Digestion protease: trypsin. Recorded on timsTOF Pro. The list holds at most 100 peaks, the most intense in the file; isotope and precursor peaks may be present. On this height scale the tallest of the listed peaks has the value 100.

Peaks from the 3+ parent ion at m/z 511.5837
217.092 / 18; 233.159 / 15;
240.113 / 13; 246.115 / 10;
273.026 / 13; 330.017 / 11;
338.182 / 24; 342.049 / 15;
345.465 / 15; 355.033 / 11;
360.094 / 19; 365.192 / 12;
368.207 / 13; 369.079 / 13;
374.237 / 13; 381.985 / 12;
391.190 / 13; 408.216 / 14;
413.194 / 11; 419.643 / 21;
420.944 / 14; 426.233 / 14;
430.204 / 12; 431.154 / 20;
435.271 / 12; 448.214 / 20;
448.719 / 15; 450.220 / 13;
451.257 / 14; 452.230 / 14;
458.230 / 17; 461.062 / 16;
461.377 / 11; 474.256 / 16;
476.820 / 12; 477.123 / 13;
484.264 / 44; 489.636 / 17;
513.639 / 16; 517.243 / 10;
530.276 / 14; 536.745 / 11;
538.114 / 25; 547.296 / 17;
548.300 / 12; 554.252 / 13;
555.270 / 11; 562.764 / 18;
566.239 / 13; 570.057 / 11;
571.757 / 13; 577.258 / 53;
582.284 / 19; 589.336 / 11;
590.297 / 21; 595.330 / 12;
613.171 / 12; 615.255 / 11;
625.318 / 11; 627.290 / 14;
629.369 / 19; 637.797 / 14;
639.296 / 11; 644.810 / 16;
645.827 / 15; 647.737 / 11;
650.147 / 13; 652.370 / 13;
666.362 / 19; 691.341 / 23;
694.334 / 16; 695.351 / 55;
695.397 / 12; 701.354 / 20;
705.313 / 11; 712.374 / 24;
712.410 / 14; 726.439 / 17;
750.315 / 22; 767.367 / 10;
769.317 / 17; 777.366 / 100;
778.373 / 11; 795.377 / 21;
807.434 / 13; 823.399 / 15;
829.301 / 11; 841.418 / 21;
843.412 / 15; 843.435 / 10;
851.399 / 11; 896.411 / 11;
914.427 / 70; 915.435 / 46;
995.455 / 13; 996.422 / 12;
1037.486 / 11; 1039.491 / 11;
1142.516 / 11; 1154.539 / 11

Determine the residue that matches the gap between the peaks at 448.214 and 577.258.
Gap: 129.044 | Match: glutamate (E) | Residue mass: 129.043

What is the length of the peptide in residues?
The peptide has 12 residues.

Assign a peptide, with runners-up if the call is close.
MLFNIHSLEWDK
Reliability: high, 99%
Not ruled out: -

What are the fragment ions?
430.204 (y3-H2O), 448.214 (y3), 562.764 (y9-NH3²⁺), 577.258 (y4), 644.810 (y10²⁺), 701.354 (y11²⁺), 777.366 (y6), 778.373 (y6 isotope), 843.412 (b7), 896.411 (y7-H2O), 914.427 (y7), 915.435 (y7 isotope)